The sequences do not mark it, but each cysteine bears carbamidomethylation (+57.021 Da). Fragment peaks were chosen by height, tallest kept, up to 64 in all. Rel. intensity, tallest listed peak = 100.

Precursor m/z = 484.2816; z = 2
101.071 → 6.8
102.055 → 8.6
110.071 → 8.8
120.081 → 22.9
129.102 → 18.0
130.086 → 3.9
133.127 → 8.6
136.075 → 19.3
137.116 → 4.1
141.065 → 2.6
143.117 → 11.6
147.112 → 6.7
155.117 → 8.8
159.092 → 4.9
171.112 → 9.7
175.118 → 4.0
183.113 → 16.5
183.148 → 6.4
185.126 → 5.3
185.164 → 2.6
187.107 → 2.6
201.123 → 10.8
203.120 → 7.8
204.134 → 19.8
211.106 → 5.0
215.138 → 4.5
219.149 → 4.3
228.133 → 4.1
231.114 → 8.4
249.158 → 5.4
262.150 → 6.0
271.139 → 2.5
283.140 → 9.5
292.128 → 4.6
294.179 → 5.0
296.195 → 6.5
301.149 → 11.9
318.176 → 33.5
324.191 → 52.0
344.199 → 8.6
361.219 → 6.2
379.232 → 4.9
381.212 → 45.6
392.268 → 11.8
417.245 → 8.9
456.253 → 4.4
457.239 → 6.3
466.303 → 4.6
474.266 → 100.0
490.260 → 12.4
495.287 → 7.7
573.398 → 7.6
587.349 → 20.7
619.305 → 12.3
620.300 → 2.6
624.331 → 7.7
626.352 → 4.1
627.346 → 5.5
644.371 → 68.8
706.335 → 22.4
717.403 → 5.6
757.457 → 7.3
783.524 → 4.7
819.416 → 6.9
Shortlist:
#1 [-17.0265]-QVLGLGVNGK | almost certain
Formula: C43H74N12O13
Precursor error: -1.2 ppm
Matched intensity: 62%
Bond coverage: 8 of 9
Organism: Homo sapiens
Residues the ladder does not order: Q1-V2
Peak assignments:
147.112  y1
204.134  y2
318.176  y3
417.245  y4
474.266  y5
587.349  y6
294.179  y6++
644.371  y7
757.457  y8
379.232  y8++
211.106  b2
324.191  b3
381.212  b4
129.102  y1-H2O
130.086  y1-NH3
187.107  y2-NH3
301.149  y3-NH3
457.239  y5-NH3
627.346  y7-NH3
183.113  a2
296.195  a3
143.117  LG-CO internal
171.112  LG internal
228.133  GLG internal
271.139  GVN internal
101.071  immonium Q

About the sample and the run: organism=Homo sapiens. Experimental condition: extract: whole proteome; method: triplex SILAC (light/medium/heavy), basic reversed-phase fractionation, Q Exactive; silac mix: light lenalidomide 1 uM, medium lenalidomide 10 uM, heavy DMSO; fraction: 07. The proteins had been digested by trypsin. Dissociation method: HCD.